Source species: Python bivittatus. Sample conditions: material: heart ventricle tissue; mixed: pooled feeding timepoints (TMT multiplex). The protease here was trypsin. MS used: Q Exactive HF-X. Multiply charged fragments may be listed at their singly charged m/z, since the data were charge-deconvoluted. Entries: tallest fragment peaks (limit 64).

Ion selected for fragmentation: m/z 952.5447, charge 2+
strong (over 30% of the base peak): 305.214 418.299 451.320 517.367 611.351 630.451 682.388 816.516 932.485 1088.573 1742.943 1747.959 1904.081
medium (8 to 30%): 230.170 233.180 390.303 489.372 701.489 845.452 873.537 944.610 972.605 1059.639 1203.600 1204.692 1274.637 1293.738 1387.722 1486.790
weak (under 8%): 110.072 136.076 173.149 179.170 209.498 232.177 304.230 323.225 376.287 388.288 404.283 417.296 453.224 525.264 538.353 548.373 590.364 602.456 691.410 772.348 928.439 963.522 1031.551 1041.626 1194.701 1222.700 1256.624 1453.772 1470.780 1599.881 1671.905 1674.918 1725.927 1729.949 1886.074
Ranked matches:
- (+304.21)-LVLADGVSYAC(+57.02)K(+304.21) (99%)
Mods: a TMTpro tag on the N-terminus, carbamidomethylation on C11 and a TMTpro tag on K12 | Elemental formula: C73[13C]14H144N16[15N]4O24S | Precursor mass error: +0.8 ppm | Bond coverage: 11 of 11 | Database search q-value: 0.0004 | Protein: Probable aminopeptidase NPEPL1 (NPEPL1, A0A9F5IW83) | Residues: 235-246 | Stretches of unproven order: none
Peak annotations:
1904.081 → prec
418.299 → b1
517.367 → b2
1088.573 → y7
816.516 → b5
630.451 → b3
932.485 → y5
451.320 → y1
611.351 → y2
682.388 → y3
305.214 → tag ion
390.303 → a1
972.605 → b7
1274.637 → y9
701.489 → b4
873.537 → b6
1203.600 → y8
1387.722 → y10
845.452 → y4
1486.790 → y11
1059.639 → b8
1293.738 → b10
944.610 → a7
1204.692 → b9-18
489.372 → a2
1041.626 → b8-18
1031.551 → y6
1222.700 → b9
136.076 → immonium Y
602.456 → a3
1453.772 → b11
1194.701 → a9
1256.624 → y9-18